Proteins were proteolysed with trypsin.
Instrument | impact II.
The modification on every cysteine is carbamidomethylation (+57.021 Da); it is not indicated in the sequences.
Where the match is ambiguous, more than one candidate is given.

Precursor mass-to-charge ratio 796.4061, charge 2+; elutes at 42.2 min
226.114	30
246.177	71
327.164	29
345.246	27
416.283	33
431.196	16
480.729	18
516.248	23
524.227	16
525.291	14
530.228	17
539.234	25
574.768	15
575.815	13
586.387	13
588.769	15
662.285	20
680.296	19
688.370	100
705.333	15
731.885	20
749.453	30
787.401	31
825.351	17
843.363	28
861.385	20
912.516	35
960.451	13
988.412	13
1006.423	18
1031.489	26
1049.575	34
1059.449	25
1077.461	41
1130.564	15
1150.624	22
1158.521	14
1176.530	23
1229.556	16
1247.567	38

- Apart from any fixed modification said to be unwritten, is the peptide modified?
  None.

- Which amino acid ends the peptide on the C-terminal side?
  Lysine [K].

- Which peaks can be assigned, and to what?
  345.246 = y3, 416.283 = y4, 586.387 = y6, 749.453 = y7, 912.516 = y8, 1049.575 = y9, 525.291 = y9^2, 1150.624 = y10, 575.815 = y10^2, 688.370 = y12^2, 731.885 = y13^2, 680.296 = b6, 843.363 = b7, 1006.423 = b8, 1077.461 = b9, 539.234 = b9^2, 1176.530 = b10, 588.769 = b10^2, 1247.567 = b11, 662.285 = b6-18, 825.351 = b7-18, 988.412 = b8-18, 1059.449 = b9-18, 530.228 = b9-18^2, 1158.521 = b10-18, 1229.556 = b11-18, 787.401 = prec-18^2, 327.164 = int(PQT)

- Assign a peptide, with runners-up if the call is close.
  ESPQTHYYAVAVVK, 99%

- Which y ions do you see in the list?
  y3, y4, y6, y7, y8, y9, y10, y12 and y13.

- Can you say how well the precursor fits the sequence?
  theoretical_mz=796.4094; error=-4.1 ppm.

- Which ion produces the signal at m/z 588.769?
  Identity of m/z 588.769: b10^2 - the first 10 residues (ESPQTHYYAV), charge 2+.

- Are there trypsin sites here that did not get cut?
  No.